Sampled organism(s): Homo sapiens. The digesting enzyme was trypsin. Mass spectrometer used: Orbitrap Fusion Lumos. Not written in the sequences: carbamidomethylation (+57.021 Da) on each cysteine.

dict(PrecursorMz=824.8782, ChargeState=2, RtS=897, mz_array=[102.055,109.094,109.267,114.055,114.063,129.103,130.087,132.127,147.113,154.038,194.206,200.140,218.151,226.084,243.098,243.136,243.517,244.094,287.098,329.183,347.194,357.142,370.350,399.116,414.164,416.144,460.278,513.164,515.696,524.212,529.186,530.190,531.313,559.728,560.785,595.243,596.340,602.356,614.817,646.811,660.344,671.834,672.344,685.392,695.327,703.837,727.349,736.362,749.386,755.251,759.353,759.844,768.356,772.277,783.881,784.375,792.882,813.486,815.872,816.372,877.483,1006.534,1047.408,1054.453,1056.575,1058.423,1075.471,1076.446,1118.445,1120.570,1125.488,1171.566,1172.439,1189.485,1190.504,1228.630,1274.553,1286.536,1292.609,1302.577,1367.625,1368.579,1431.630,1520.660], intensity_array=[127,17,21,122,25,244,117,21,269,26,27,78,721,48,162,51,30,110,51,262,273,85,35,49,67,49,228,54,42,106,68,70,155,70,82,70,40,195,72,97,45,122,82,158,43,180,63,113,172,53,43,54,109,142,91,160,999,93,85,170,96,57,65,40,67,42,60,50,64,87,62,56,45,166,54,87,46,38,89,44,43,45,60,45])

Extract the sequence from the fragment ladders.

Converting the precursor at m/z 824.8782 (2+) to neutral mass gives 1647.742 Da.

From the C-terminus, the y series, with water plus one proton (19.018) as its origin:
y1 147.113: +128.095 = K
y2 218.151: +71.038 = A
y3 347.194: +129.043 = E
y4 460.278: +113.084 = L/I
y5 531.313: +71.035 = A
y6 602.356: +71.043 = A
y7 749.386: +147.030 = M(+15.99)
y8 877.483: +128.097 = K
y9 1006.534: +129.051 = E
y10 1120.570: +114.036 = N
y12 1292.609: +172.039 = a gap that may be D + G (this step gives no order)
Between the last y ion and the whole peptide (MH+): 356.14 = an unresolved gap

The b-ion series, read from the N-terminus, with a start of 1.007 (one proton):
b1 114.055: +113.048 = A with the terminal +42.01
b2 243.098: +129.043 = E
b3 357.142: +114.044 = N
b4 414.164: +57.022 = G
b5 529.186: +115.022 = D
b7 772.277: +243.091 = a gap that may be D + Q, or E + N, or G + W (this step gives no order)
b9 1047.408: +275.131 = a gap that may be F + Q, or K + M(+15.99) (this step gives no order)
b10 1118.445: +71.037 = A
b11 1189.485: +71.040 = A
b12 1302.577: +113.092 = L/I
b13 1431.630: +129.053 = E
What remains between the final b ion and the whole peptide (MH+, less water)? 199.11 = a gap that may be A + Q (this step gives no order)

The peptide (+42.01)-AENGDNEKM(+15.99)AALEAK is the match, with a theoretical mass of 1647.741 Da. The ladders do not distinguish L from I.

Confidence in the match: 99%
What each peak is: 147.113 y1, 218.151 y2, 347.194 y3, 460.278 y4, 531.313 y5, 602.356 y6, 749.386 y7, 877.483 y8, 1006.534 y9, 1120.570 y10, 560.785 y10²⁺, 1292.609 y12, 646.811 y12²⁺, 703.837 y13²⁺, 768.356 y14²⁺, 114.055 b1, 243.098 b2, 357.142 b3, 414.164 b4, 529.186 b5, 772.277 b7, 1047.408 b9, 524.212 b9²⁺, 1118.445 b10, 559.728 b10²⁺, 1189.485 b11, 595.243 b11²⁺, 1302.577 b12, 1431.630 b13, 129.103 y1-H2O, 130.087 y1-NH3, 200.140 y2-H2O, 329.183 y3-H2O, 685.392 y7-CH4SO, 813.486 y8-CH4SO, 1056.575 y10-CH4SO, 614.817 y12-CH4SO²⁺, 671.834 y13-CH4SO²⁺, 695.327 y13-NH3²⁺, 736.362 y14-CH4SO²⁺, 759.353 y14-H2O²⁺, 759.844 y14-NH3²⁺, 755.251 b7-NH3, 515.696 b9-NH3²⁺, 1054.453 b10-CH4SO, 1125.488 b11-CH4SO, 1172.439 b11-NH3, 792.882 parent-CH4SO²⁺, 815.872 parent-H2O²⁺, 816.372 parent-NH3²⁺, 226.084 internal-EN-H2O, 243.136 internal-LE, 244.094 internal-EN, 287.098 internal-NGD, 416.144 internal-ENGD, 102.055 Imm-E